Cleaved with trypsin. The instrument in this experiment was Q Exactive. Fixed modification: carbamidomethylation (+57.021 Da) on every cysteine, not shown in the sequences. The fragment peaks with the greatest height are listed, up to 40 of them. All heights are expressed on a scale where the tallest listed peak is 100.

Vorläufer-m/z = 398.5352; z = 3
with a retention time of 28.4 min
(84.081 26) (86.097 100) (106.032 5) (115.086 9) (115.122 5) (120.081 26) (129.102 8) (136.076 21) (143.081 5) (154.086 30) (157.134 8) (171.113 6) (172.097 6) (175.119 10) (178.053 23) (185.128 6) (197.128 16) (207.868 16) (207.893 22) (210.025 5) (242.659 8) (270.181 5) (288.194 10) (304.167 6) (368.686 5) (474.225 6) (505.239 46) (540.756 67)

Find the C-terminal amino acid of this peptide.
R, that is, arginine.

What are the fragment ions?
L/I immonium = 86.097 | AA-CO internal = 115.086 | F immonium = 120.081 | AA internal = 143.081 | a2 = 157.134 | y1 = 175.119 | b2 = 185.128 | y5++ = 368.686 | y8++ = 505.239 | y9++ = 540.756

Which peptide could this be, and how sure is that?
IAASDEFRER [very strong, 99%]

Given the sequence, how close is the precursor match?
Compared with the calculated m/z (398.5352), the error amounts to +0.1 ppm.

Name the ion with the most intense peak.
The ion L/I immonium gives the peak at m/z 86.097; it corresponds to the immonium ion of leucine or isoleucine.